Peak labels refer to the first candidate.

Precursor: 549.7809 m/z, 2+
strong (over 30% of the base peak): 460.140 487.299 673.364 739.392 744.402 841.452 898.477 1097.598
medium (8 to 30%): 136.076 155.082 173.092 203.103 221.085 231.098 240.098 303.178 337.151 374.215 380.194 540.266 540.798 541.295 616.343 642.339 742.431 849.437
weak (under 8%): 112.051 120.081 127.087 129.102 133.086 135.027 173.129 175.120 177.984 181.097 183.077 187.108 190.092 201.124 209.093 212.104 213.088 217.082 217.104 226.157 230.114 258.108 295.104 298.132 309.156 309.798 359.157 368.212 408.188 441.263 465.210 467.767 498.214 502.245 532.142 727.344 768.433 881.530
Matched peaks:
- int(GP-CO), 127.087
- int(GP), 155.082
- a2, 173.092
- y1, 175.120
- b2-H2O, 183.077
- a3, 230.114
- b3-H2O, 240.098
- b3, 258.108
- y3, 303.178
- b4-H2O, 337.151
- y4, 374.215
- b5-H2O, 408.188
- b6-H2O, 465.210
- y5, 487.299
- y6, 616.343
- y7, 673.364
- y8, 744.402
- y9, 841.452
- y10, 898.477
Hits:
- EAGPAGELAGAR (confidence 0.99)
Modifications: none
Theoretical neutral mass: 1097.5465 Da
Precursor error: +0.6 ppm
Bonds covered: 9 of 11
Measured neutral mass: 1097.547 Da
Order not fixed by the main ion series: E1-A2, G10-A11

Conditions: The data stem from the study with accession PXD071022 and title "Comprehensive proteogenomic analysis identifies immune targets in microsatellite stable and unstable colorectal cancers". The material is from Homo sapiens. Recorded for this sample: material: primary tumor tissue (colon); clinical group: colorectal adenocarcinoma; extract: HLA class I peptides (W6/32 immunoprecipitation). No enzymatic digestion preceded the measurement of these peptides. Instrument: Orbitrap Ascend.